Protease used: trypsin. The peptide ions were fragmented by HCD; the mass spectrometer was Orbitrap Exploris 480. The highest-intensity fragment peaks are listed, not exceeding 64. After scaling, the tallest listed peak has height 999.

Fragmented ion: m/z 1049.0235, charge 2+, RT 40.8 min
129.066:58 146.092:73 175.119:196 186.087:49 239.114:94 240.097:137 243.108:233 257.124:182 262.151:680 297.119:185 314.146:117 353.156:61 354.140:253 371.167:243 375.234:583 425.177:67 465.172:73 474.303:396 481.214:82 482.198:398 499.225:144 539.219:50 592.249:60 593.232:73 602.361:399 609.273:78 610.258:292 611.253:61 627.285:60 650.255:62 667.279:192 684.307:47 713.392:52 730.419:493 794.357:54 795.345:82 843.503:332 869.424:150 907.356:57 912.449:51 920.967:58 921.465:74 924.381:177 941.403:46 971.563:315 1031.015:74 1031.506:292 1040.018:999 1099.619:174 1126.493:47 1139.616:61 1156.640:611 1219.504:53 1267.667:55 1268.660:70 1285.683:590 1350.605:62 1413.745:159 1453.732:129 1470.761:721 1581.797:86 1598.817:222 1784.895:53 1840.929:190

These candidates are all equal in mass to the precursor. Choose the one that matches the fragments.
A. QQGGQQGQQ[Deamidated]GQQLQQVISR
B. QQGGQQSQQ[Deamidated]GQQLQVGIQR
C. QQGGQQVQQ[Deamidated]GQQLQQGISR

Final answer: A, QQGGQQGQQ[Deamidated]GQQLQQVISR. b and y ion matches: 24 for A, 10 for B and 12 for C.

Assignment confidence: secure, 99%
Fragment ions:
175.12 → y1
186.09 → internal QG
239.11 → b2-H2O
240.10 → b2-NH3
243.11 → internal QGG
257.12 → b2
262.15 → y2
297.12 → b3-NH3
314.15 → b3
353.16 → b4-H2O
354.14 → b4-NH3
371.17 → b4
375.23 → y3
474.30 → y4
481.21 → b5-H2O
482.20 → b5-NH3
499.23 → b5
602.36 → y5
609.27 → b6-H2O
610.26 → b6-NH3
627.29 → b6
667.28 → b7-NH3
684.31 → b7
713.39 → y6-NH3
730.42 → y6
794.36 → b8-H2O
795.35 → b8-NH3
843.50 → y7
912.45 → y17-NH3(2+)
920.97 → y17(2+)
921.47 → y17(2+) isotope
924.38 → b9-NH3
941.40 → b9
971.56 → y8
1040.02 → p-H2O(2+)
1099.62 → y9
1126.49 → b11
1139.62 → y10-NH3
1156.64 → y10
1267.67 → y11-H2O
1268.66 → y11-NH3
1285.68 → y11
1350.61 → b13-NH3
1413.75 → y12
1453.73 → y13-NH3
1470.76 → y13
1581.80 → y14-NH3
1598.82 → y14
1840.93 → y17